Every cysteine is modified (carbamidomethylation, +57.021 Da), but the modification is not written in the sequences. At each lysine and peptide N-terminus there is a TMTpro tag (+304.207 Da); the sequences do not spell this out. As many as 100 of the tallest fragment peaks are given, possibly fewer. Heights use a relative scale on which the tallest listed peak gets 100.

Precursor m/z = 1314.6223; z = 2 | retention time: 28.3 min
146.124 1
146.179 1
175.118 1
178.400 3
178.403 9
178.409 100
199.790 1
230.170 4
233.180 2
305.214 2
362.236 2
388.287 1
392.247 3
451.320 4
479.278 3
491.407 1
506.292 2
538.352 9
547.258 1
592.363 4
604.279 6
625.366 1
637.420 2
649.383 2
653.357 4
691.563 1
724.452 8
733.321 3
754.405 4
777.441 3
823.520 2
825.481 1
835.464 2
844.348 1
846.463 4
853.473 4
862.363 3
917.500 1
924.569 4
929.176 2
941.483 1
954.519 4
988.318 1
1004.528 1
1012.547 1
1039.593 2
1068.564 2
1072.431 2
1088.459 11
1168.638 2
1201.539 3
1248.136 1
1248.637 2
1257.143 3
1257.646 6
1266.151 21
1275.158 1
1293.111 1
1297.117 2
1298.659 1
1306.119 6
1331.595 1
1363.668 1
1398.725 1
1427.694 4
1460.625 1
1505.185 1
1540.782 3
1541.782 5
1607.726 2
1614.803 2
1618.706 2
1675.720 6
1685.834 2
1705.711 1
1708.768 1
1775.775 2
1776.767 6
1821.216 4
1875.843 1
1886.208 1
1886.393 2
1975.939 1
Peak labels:
175.12	y1
305.21	intact tag
362.24	b1
506.29	b3
547.26	y7
604.28	y8
625.37	a4
653.36	b4
733.32	y9
754.41	b5
825.48	a6
835.46	b6-H2O
844.35	y10-H2O
853.47	b6
862.36	y10
954.52	b7
1068.56	b9
1088.46	y12
1201.54	y13
1298.66	b11
1427.69	b12
1540.78	b13
1541.78	b13 iso1
1775.78	y19
Interpretation: GSGFTVTGGTEELPEEEGGGGSGGR [firm, 99%]
Mods: only the fixed ones
Explained intensity: 21%
Backbone bonds with an ion: 15 of 24
Species: Homo sapiens
Measured neutral mass: 2627.230 Da
Order not fixed by the main ion series: S2-G3, T10-E11, P14-E15, G19-G24

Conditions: Sample origin: Homo sapiens. The sample: strain: HCT116; material: cell lysate; extract: soluble fraction after 48-58 °C heat gradient; multiplexed treatments: water control, O-acetyl-ADP-ribose, ADP-ribose, nicotinamide, NAD, AMP (1 mM each). For digestion, trypsin was used. MS/MS on Orbitrap Fusion Lumos, fragmentation by HCD.